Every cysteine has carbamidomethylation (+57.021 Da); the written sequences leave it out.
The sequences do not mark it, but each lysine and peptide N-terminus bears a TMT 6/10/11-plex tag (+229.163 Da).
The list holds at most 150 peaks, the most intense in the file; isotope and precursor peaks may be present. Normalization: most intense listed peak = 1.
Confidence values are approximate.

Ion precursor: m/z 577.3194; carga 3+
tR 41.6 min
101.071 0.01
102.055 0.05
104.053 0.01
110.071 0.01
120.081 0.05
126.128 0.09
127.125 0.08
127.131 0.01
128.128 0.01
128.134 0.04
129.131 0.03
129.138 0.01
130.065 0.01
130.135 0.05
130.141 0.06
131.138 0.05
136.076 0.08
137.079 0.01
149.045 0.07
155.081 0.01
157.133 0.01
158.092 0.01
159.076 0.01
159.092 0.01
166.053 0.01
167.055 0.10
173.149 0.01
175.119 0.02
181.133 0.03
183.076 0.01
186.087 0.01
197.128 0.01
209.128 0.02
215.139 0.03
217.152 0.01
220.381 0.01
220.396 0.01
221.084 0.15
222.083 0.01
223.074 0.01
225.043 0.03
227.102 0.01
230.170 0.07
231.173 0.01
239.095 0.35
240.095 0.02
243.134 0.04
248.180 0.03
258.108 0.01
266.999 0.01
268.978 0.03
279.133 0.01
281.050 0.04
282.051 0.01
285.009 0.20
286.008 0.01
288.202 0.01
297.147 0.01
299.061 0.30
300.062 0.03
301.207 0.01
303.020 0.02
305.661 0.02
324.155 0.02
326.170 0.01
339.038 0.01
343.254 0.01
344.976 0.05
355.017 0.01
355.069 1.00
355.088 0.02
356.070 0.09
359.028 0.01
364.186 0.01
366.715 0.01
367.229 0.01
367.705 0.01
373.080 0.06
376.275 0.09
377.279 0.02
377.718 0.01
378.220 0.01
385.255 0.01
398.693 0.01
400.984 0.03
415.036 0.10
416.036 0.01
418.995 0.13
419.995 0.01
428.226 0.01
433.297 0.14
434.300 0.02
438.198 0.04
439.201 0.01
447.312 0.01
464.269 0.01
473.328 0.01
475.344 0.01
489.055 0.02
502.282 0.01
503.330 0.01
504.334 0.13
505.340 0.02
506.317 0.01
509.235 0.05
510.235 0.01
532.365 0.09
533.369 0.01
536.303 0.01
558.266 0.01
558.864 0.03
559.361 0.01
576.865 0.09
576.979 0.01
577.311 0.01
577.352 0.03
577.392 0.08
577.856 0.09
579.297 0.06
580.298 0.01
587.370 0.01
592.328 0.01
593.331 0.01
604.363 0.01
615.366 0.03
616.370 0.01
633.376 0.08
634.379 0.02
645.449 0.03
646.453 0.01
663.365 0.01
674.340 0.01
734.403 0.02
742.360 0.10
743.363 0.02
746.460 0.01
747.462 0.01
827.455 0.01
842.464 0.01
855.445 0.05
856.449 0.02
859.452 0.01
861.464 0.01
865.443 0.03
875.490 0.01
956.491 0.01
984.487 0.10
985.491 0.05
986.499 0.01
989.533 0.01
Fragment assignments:
| m/z | ion |
|---|---|
| 376.275 | y1 |
| 433.297 | y2 |
| 217.152 | y2 2+ |
| 504.334 | y3 |
| 633.376 | y4 |
| 746.460 | y5 |
| 301.207 | b1 |
| 464.269 | b2 |
| 579.297 | b3 |
| 742.360 | b4 |
| 855.445 | b5 |
| 984.487 | b6 |
| 615.366 | y4-H2O |
| 956.491 | a6 |
| 240.095 | int. EAG-H2O |
| 258.108 | int. EAG |
| 102.055 | imm(E) |
| 136.076 | imm(Y) |
| 230.170 | tag ion |
| 126.128 | reporter ion |
| 127.125 | reporter ion |
| 127.131 | reporter ion |
| 128.128 | reporter ion |
| 128.134 | reporter ion |
| 129.131 | reporter ion |
| 129.138 | reporter ion |
| 130.135 | reporter ion |
| 130.141 | reporter ion |
| 131.138 | reporter ion |
| 137.079 | imm(Y) 13C |
| 231.173 | tag ion 13C |
| 377.279 | y1 13C |
| 434.300 | y2 13C |
| 505.340 | y3 13C |
| 580.298 | b3 13C |
| 616.370 | y4-H2O 13C |
| 634.379 | y4 13C |
| 743.363 | b4 13C |
| 747.462 | y5 13C |
| 856.449 | b5 13C |
| 985.491 | b6 13C |
| 986.499 | b6 13C2 |
Assignment: AYDYLEIEAGK
Confidence: near certain
Modifications: only the fixed ones; Molecular formula: C74[13C]8H126N14[15N]2O24; Calculated mass: 1728.9340 Da; Mass error: +1.4 ppm; Observed mass: 1728.936 Da

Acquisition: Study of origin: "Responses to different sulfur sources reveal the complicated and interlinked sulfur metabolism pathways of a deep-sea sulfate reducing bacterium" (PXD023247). This one is from Oceanidesulfovibrio marinus. Conditions of this sample: run type: fraction series; strain: CS1; material: cells. The digesting enzyme was trypsin. Setup: Q Exactive Plus, HCD.